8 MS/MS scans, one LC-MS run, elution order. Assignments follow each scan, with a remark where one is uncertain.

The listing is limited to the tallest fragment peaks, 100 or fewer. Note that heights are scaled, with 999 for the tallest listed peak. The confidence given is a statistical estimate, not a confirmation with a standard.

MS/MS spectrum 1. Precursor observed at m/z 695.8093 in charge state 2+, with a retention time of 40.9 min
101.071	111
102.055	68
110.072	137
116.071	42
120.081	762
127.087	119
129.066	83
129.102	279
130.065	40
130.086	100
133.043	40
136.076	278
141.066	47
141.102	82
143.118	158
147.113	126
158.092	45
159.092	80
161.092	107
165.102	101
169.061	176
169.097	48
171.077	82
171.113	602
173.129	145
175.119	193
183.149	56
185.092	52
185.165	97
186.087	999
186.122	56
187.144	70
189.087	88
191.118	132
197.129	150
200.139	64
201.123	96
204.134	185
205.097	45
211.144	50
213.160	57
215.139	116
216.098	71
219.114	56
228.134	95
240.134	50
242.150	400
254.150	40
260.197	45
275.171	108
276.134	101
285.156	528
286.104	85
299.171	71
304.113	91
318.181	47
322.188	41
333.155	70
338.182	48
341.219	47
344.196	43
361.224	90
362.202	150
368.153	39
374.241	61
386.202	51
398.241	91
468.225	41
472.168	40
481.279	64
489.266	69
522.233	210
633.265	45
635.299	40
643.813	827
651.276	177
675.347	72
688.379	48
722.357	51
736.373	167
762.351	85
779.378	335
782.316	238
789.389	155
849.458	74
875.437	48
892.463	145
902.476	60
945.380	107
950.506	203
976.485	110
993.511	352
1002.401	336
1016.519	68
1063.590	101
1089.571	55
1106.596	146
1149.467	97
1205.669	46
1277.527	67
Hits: not identified

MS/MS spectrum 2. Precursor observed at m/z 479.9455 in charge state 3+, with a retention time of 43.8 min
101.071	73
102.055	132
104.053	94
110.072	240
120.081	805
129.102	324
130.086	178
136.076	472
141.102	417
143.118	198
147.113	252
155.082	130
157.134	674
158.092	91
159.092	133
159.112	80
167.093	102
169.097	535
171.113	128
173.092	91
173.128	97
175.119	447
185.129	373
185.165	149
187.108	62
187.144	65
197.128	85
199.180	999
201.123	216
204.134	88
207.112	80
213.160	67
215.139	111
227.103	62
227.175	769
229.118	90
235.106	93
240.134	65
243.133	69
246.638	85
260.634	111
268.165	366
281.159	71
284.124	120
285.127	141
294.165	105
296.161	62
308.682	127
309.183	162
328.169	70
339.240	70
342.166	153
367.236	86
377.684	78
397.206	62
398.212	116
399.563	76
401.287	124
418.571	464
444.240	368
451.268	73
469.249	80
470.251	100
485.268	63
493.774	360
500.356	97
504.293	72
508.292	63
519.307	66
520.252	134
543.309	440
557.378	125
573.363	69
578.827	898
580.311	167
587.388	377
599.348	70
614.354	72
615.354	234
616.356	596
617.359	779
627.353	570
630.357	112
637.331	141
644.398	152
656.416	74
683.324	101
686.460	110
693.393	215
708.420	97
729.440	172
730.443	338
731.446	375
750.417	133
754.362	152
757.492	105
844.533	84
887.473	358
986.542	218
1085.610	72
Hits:
* IAPAVVH(+57.02)IELYR (toss-up)
* IAPAVVHIE(+57.02)LYR (long shot)
Same sequence; the site is what is uncertain.
What each peak is (top candidate): 578.827 (y9++), 157.134 (a2), 627.353 (y10++), 136.076 (imm(Y)), 418.571 (y10+++), 175.119 (y1), 543.309 (y8++), 185.129 (b2), 444.240 (y6++), 268.165 (int PAV), 493.774 (y7++), 887.473 (y6), 110.072 (imm(H)), 986.542 (y7), 693.393 (y5), 580.311 (y4), 102.055 (imm(E)), 158.092 (y1-NH3), 367.236 (int PAVV), 451.268 (y3), 1085.610 (y8), 240.134 (int APA)

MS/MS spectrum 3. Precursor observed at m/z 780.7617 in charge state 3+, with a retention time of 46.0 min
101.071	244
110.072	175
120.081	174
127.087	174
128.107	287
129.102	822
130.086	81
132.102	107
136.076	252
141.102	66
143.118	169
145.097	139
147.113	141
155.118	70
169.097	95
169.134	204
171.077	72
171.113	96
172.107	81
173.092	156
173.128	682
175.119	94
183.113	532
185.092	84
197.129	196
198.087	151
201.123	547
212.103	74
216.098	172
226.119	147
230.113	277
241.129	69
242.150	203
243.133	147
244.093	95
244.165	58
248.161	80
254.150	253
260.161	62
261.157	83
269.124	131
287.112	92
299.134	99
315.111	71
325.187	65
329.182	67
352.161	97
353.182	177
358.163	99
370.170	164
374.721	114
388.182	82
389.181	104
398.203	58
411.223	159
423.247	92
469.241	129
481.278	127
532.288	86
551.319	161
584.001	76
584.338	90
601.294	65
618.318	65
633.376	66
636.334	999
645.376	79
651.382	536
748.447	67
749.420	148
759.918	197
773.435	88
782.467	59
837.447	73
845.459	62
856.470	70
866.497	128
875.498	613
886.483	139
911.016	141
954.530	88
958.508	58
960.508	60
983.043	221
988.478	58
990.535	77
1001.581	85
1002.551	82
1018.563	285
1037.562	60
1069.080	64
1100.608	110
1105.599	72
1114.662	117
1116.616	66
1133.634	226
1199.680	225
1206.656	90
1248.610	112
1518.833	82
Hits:
* GIKPSPAPPPYTPPTHVLQ(+0.98)TQI (toss-up)
* GIKPSPAPPPYTPPTHVLQTQI as its M+1 isotope (long shot)
A deamidated peptide is hard to tell from a heavier isotope of the unmodified one.
What each peak is (top candidate): 651.382 (b7), 136.076 (imm(Y)), 101.071 (imm(Q)), 242.150 (b5++), 110.072 (imm(H)), 143.118 (a2), 243.133 (y2-NH3), 374.721 (b8++), 132.102 (y1), 171.113 (b2), 423.247 (b9++), 1206.656 (b12), 990.535 (b19++), 1105.599 (b11), 141.102 (b3-H2O++), 633.376 (b7-H2O), 260.161 (y2), 1037.562 (y9)

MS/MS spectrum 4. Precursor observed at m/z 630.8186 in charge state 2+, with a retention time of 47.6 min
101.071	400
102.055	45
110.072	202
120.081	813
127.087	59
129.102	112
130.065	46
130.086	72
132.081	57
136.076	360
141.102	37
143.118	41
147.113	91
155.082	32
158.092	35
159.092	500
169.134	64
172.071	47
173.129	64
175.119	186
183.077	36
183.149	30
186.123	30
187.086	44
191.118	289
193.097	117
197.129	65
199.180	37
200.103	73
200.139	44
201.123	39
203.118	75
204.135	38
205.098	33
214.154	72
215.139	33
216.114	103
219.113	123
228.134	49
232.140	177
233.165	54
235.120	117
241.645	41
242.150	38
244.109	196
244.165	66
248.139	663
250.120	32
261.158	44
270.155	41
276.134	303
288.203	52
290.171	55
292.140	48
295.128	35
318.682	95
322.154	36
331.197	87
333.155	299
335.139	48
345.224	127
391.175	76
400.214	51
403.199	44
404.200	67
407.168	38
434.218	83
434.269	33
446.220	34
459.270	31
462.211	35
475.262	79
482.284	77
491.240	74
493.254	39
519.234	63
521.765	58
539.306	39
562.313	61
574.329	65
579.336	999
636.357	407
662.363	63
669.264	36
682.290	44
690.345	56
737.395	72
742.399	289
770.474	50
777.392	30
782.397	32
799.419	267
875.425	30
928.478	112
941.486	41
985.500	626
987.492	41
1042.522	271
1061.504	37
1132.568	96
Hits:
* (+57.02)-AFGWYPHLGR (long shot)
* AFGWYPH(+57.02)LGR (long shot)
Same sequence; the site is what is uncertain.
What each peak is (top candidate): 579.336 (y5), 120.081 (imm(F)), 248.139 (a2), 985.500 (y8), 159.092 (imm(W)), 101.071 (a1), 136.076 (imm(Y)), 276.134 (b2), 333.155 (b3), 742.399 (y6), 110.072 (imm(H)), 244.109 (int GW), 175.119 (y1), 232.140 (y2), 345.224 (y3), 235.120 (int PH), 928.478 (y7), 216.114 (int GW-CO), 1132.568 (y9), 482.284 (y4), 391.175 (int FGW), 491.240 (a4), 519.234 (b4), 562.313 (y5-NH3), 290.171 (y5++), 493.254 (y8++), 407.168 (int GWY), 158.092 (y1-NH3), 205.098 (int FG)

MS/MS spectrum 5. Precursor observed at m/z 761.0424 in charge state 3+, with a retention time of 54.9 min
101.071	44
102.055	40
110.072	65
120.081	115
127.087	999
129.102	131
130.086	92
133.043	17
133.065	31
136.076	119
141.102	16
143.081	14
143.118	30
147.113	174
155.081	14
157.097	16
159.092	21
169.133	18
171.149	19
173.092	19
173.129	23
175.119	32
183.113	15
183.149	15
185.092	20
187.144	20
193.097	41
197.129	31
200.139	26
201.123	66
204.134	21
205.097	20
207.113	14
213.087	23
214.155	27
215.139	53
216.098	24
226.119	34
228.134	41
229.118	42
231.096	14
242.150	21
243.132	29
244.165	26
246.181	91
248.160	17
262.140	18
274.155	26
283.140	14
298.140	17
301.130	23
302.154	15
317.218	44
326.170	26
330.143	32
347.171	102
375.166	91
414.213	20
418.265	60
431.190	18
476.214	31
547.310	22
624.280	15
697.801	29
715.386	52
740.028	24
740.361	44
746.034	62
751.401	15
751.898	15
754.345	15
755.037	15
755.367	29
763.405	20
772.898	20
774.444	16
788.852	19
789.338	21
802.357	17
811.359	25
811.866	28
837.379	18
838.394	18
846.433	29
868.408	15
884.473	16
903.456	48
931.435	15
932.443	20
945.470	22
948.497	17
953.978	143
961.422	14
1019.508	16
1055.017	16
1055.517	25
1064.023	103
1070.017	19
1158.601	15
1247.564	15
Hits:
* KESEKLEQQDDEVTM(+15.99)VQVK as its M+2 isotope (toss-up)
* HTKEFPTDAFGDIQFETLGK (long shot)
The fragments do not clearly separate these candidates.
What each peak is (top candidate): 147.113 (y1), 129.102 (y1-H2O), 130.086 (y1-NH3), 246.181 (y2), 903.456 (y15++), 101.071 (imm(Q)), 102.055 (imm(E)), 414.213 (b7-NH3++), 173.092 (b3++)

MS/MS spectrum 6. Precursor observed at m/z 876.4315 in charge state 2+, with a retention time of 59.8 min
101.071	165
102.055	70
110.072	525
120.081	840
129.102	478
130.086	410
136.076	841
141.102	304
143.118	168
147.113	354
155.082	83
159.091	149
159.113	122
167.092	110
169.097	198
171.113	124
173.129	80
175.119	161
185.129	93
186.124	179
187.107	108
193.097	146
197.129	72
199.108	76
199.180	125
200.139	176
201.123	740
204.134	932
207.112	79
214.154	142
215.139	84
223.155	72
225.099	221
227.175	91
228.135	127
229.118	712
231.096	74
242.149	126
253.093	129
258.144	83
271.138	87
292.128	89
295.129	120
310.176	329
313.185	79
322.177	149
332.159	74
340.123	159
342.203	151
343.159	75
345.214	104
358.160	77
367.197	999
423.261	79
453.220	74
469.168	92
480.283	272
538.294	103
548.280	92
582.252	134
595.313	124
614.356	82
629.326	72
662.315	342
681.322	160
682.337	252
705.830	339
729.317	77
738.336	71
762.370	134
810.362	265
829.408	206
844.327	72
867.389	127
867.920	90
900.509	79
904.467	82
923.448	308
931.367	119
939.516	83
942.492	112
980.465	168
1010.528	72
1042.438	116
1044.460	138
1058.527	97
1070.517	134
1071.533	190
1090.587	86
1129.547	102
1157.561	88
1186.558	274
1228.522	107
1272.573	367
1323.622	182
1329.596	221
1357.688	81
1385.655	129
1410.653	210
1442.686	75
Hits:
* DLISHDELFSDIYK(+57.02) (toss-up)
* DLISHDELFSD(+57.02)IYK (long shot)
Same sequence; the site is what is uncertain.
What each peak is (top candidate): 367.197 (y2), 204.134 (y1), 136.076 (imm(Y)), 120.081 (imm(F)), 201.123 (a2), 229.118 (b2), 110.072 (imm(H)), 1272.573 (b11), 662.315 (y10++), 705.830 (y11++), 923.448 (b8), 1186.558 (y9), 480.283 (y3), 810.362 (b7), 682.337 (y5), 225.099 (int SH), 1410.653 (y11), 829.408 (y6), 1071.533 (y8), 1323.622 (y10), 186.124 (y1-H2O), 681.322 (b6), 340.123 (int SHD), 342.203 (b3), 1070.517 (b9), 762.370 (y12++), 253.093 (int HD), 1385.655 (b12), 199.180 (int LI-CO), 595.313 (y4), 942.492 (y7), 187.107 (y1-NH3), 469.168 (int SHDE), 548.280 (b5-H2O), 227.175 (int LI), 867.920 (prec-NH3++), 358.160 (int DEL), 453.220 (b8-H2O++), 102.055 (imm(E))

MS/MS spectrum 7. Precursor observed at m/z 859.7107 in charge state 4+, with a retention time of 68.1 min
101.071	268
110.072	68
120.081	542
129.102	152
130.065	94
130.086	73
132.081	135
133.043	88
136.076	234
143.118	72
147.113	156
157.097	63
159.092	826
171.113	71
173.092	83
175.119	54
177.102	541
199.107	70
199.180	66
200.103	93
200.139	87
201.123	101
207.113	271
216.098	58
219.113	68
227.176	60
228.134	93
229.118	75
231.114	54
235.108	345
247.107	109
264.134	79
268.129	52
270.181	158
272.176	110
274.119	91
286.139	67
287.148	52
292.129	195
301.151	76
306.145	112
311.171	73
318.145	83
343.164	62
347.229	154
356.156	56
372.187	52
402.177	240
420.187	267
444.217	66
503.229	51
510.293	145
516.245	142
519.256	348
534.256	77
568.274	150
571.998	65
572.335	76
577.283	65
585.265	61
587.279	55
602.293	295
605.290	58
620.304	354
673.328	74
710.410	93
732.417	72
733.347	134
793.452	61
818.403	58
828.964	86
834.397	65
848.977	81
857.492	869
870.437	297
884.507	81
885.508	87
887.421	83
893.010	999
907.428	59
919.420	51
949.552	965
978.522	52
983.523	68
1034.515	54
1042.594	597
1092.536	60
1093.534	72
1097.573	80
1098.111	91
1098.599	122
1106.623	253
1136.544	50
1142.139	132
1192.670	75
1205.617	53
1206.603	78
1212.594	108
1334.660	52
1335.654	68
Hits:
* (+57.02)-FSQVTPTSFTAQWIAPSVQLTGYRVRVNPK (long shot)
What each peak is: 893.010 (y16++), 949.552 (y17++), 857.492 (y15++), 159.092 (imm(W)), 1042.594 (y18++), 120.081 (imm(F)), 177.102 (a1), 620.304 (b5), 519.256 (b4), 235.108 (int SF), 602.293 (b5-H2O), 207.113 (int SF-CO), 101.071 (imm(Q)), 420.187 (b3), 1106.623 (y19++), 402.177 (b3-H2O), 136.076 (imm(Y)), 292.129 (b2), 147.113 (y1), 129.102 (y1-H2O), 1142.139 (y20++), 201.123 (int VT), 200.103 (int AQ), 228.134 (int QV), 1098.111 (y19-NH3++), 274.119 (b2-H2O), 200.139 (int QV-CO), 887.421 (b8-H2O), 173.092 (int TA), 848.977 (y15-NH3++), 264.134 (a2), 534.256 (int PTSFT), 301.151 (int TAQ), 572.335 (y15+++ iso1), 1192.670 (y21++), 311.171 (int VNP), 130.086 (y1-NH3), 171.113 (int TP-CO), 199.107 (int TP), 286.139 (int PTS), 571.998 (y15+++), 818.403 (b7), 605.290 (int PTSFTA), 216.098 (int SQ), 268.129 (int PTS-H2O)

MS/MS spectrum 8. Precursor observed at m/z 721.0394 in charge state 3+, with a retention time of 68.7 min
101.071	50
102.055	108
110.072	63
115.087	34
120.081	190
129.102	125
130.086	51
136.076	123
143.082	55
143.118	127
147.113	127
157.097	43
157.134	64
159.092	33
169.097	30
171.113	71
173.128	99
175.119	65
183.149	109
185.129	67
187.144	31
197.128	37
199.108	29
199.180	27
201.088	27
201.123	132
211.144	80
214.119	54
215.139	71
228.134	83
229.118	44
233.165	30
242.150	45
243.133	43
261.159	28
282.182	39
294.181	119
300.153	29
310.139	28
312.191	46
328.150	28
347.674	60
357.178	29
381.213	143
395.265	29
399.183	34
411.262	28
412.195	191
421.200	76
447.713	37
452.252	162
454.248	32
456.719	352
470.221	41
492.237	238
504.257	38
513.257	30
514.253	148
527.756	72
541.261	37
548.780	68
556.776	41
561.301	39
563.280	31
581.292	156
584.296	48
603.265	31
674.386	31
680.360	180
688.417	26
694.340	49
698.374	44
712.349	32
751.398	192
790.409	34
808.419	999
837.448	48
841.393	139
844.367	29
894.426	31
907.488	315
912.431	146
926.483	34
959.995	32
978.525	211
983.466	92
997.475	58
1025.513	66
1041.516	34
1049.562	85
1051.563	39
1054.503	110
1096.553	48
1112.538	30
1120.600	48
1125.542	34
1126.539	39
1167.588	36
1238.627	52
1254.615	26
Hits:
* LAPITSDP(+15.99)TEAAAVGAVEASFK (likely)
What each peak is: 808.419 (y8), 907.488 (y9), 978.525 (y10), 751.398 (y7), 120.081 (imm(F)), 680.360 (y6), 452.252 (y4), 581.292 (y5), 514.253 (int PITSD), 381.213 (y3), 201.123 (int VE-CO), 147.113 (y1), 143.118 (int AV-CO), 129.102 (y1-H2O), 294.181 (y2), 183.149 (int PI-CO), 102.055 (imm(E)), 1049.562 (y11), 228.134 (int AVG), 211.144 (int PI), 171.113 (int AV), 215.139 (int IT), 185.129 (b2), 157.134 (a2), 143.082 (int AA), 214.119 (int AAA), 130.086 (y1-NH3), 1120.600 (y12), 312.191 (int PIT), 242.150 (int AAV), 229.118 (int VE), 698.374 (b7), 157.097 (int VG), 282.182 (b3), 197.128 (int IT-H2O), 115.087 (int AA-CO), 790.409 (y8-H2O), 1041.516 (b10), 454.248 (y9++), 563.280 (y5-H2O), 187.144 (int IT-CO), 169.097 (int AP), 1112.538 (b11), 395.265 (b4), 300.153 (int AVE), 357.178 (int GAVE), 201.088 (int EA), 1254.615 (b13)

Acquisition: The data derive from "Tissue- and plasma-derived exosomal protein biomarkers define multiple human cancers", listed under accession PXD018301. Species in the dataset: Homo sapiens and Mus musculus. Exosomes from conditioned media were isolated by sequential centrifugation and 100,000 xg ultracentrifugation; proteins were reduced, alkylated, and digested with LysC/trypsin, desalted on C18, and analysed by nano-LC-MS/MS on Q Exactive instruments. The sample: strain: 4T1 (breast cancer cell line); material: exosomes from cell culture supernatant; extract: sequential ultracentrifugation, tryptic digest. Proteins were proteolysed with trypsin. The technique used to fragment the peptides was HCD.